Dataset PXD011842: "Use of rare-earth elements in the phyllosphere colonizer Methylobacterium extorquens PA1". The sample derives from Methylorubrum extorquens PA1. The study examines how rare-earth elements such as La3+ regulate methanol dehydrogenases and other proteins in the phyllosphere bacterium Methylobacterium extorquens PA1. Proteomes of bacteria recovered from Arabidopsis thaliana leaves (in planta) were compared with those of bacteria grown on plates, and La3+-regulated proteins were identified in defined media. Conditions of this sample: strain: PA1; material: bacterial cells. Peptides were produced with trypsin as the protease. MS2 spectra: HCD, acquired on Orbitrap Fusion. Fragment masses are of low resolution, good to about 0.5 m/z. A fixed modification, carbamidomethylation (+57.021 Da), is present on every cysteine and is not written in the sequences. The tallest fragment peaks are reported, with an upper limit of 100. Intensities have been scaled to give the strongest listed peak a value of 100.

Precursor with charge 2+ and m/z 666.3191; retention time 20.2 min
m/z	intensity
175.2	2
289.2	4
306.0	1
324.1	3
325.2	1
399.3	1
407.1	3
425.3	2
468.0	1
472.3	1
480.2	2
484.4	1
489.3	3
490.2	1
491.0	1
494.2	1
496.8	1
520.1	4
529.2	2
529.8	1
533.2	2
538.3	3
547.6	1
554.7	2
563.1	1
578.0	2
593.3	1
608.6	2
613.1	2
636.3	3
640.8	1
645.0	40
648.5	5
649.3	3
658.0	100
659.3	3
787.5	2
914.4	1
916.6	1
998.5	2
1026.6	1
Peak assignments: {"175.2": "y(1) +R", "289.2": "y(3) +GG", "489.3": "y(5) +AE", "659.3": "y(7) +AV", "787.5": "y(8) +Q"}
Putative peptide: [+43.0058]-SREEQAVAEGGR
ID confidence: 0.60
Other possibilities: something else [0.40]